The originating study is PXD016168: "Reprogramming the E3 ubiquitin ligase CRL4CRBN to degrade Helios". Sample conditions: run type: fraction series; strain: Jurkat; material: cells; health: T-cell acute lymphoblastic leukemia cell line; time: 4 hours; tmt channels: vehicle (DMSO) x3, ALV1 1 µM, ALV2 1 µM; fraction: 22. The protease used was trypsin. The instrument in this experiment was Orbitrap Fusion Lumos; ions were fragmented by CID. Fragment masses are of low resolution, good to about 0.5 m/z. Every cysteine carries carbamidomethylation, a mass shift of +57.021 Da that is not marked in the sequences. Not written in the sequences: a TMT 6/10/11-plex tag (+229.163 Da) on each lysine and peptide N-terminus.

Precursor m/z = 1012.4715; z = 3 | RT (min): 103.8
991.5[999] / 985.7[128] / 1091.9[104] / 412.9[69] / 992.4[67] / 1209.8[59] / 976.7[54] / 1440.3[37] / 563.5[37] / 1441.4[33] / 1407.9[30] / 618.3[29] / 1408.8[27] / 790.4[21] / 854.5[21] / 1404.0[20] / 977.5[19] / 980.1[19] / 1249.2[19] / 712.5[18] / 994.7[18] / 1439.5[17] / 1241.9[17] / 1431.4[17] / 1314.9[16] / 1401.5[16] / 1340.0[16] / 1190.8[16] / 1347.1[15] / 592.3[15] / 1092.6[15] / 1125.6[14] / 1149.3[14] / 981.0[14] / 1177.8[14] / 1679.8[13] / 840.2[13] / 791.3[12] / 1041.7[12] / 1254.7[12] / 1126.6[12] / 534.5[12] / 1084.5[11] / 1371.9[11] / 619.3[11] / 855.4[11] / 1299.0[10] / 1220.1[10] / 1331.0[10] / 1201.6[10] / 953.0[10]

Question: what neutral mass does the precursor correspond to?
Multiplying (m/z − 1.00728) by 3 gives a neutral mass of 3034.393 Da.

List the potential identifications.
NFTM(+15.99)DTESSVYNFEGEDYREK
Reliability: 99%
Other contenders: none

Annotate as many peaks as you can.
y(4)++ = 412.9; y(7)++ = 563.5; b(5) = 854.5; b(5) isotope = 855.4; y(14)++ = 976.7; y(16)++ = 1091.9

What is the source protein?
SWI/SNF-related matrix-associated actin-dependent regulator of chromatin subfamily A member 5 (SMARCA5, O60264), residues 702 to 722.

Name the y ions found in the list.
y4, y7, y14 and y16.